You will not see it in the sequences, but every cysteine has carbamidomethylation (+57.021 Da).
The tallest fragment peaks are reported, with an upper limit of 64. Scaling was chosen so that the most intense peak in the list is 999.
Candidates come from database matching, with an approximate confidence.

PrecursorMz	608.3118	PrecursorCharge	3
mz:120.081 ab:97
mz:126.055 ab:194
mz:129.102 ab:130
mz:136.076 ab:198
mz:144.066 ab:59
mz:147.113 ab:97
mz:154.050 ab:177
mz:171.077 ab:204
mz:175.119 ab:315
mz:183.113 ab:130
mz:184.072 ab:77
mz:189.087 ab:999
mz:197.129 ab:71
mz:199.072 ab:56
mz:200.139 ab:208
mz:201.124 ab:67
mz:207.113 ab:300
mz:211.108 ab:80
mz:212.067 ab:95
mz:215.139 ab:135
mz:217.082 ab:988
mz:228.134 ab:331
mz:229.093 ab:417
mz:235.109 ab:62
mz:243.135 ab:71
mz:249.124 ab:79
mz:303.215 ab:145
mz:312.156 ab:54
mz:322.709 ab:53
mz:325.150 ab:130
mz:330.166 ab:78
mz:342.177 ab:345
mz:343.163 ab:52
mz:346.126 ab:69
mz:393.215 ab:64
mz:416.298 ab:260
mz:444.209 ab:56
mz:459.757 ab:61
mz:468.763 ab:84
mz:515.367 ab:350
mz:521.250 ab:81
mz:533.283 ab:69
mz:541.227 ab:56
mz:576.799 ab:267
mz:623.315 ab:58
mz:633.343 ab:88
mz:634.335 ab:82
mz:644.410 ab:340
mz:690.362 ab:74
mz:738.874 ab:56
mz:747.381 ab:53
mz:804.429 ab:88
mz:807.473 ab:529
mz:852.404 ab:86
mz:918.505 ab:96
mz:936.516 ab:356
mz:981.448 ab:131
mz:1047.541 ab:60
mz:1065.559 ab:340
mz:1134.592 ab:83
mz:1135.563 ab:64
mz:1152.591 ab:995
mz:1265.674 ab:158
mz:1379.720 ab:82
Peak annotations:
175.119	y1 +R
303.215	y2 +K
416.298	y3 +L
515.367	y4 +V
644.410	y5 +E
322.709	y5++
807.473	y6 +Y
936.516	y7 +E
468.763	y7++
1065.559	y8 +E
533.283	y8++
1152.591	y9 +S
576.799	y9++
1265.674	y10 +L
633.343	y10++
1379.720	y11 +N
690.362	y11++
747.381	y12++ +N
217.082	b2 +SE
330.166	b3 +L
444.209	b4 +N
200.139	y3-NH3++
918.505	y7-H2O
459.757	y7-H2O++
1047.541	y8-H2O
1135.563	y9-NH3
738.874	y12-NH3++
199.072	b2-H2O
312.156	b3-H2O
541.227	b5-NH3
189.087	a2
183.113	internal-LS-H2O
201.124	internal-LS
215.139	internal-EL-CO
228.134	internal-LN
229.093	internal-NN
243.135	internal-EL
342.177	internal-LNN
346.126	internal-SEE
136.076	Imm-Y
Best match: SELNNLSEEYEVLKR
Confidence in the match: 99%
Molecular formula: C78H127N21O29
Calculated monoisotopic mass: 1821.9109 Da
Matched intensity: 78%
Backbone bonds with an ion: 13 of 14
Measured neutral mass: 1821.914 Da

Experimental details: The specimen is from Homo sapiens. Recorded for this sample: clinical group: histologically normal; time: adult; material: testis; extract: basic reversed-phase peptide fractionation; method: basic reversed-phase fractionation, LTQ Orbitrap Elite; fraction: 03. Enzyme: trypsin. The technique used to fragment the peptides was HCD.